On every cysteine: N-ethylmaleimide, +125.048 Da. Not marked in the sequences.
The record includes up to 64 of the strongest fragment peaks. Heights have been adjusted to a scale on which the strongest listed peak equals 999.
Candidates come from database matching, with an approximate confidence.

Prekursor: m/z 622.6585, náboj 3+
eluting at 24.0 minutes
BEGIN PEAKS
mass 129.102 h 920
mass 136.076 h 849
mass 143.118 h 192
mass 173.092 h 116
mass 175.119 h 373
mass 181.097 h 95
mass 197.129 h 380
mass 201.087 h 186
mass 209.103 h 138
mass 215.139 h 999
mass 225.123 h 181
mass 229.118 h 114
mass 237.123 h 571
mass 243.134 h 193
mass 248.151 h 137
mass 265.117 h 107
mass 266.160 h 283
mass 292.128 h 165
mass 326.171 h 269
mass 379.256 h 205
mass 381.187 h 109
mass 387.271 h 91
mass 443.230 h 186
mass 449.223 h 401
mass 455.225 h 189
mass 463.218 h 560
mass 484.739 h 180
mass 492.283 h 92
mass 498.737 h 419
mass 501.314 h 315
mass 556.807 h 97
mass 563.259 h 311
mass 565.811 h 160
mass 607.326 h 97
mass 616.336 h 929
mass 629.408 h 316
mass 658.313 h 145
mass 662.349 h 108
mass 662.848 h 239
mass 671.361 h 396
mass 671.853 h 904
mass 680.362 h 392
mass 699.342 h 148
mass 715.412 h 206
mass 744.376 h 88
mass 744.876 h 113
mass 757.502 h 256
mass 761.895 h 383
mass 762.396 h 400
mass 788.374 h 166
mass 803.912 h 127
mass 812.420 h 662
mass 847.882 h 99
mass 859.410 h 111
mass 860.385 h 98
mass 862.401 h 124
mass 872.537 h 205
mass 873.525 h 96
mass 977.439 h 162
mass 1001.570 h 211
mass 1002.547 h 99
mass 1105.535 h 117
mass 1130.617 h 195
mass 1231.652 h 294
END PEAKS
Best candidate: ELTYQTEEDKKNLVR 99%
Modifications: none
Elemental formula: C80H132N22O29
Explained intensity: 61%
Backbone bonds with an ion: 12 of 14
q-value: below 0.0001
Order not fixed by the main ion series: E1-L2, L13-V14
Matched peaks: imm(Y) at 136.076 | y1 at 175.119 | a2 at 215.139 | b2-H2O at 225.123 | int TY-CO at 237.123 | b2 at 243.134 | int TY at 265.117 | int YQ at 292.128 | b3-H2O at 326.171 | y6++ at 379.256 | y3 at 387.271 | y8-H2O++ at 492.283 | y4 at 501.314 | y9-H2O++ at 556.807 | y9++ at 565.811 | y10-H2O++ at 607.326 | y10++ at 616.336 | y5 at 629.408 | y11-H2O++ at 671.361 | y11-NH3++ at 671.853 | y11++ at 680.362 | y6 at 757.502 | y12++ at 761.895 | y12++ 13C at 762.396 | b13-NH3++ at 788.374 | y13-NH3++ at 803.912 | y13++ at 812.420 | y7 at 872.537 | y8 at 1001.570 | y9 at 1130.617 | y10 at 1231.652

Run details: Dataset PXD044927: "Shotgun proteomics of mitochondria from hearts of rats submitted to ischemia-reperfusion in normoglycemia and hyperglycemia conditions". Source organism: Rattus norvegicus. Conditions of this sample: material: cardiac mitochondria; treatment: ex vivo ischemia-reperfusion; medium: hyperglycemic Krebs-Henseleit buffer. Digest: trypsin. For these measurements the instrument was Q Exactive HF.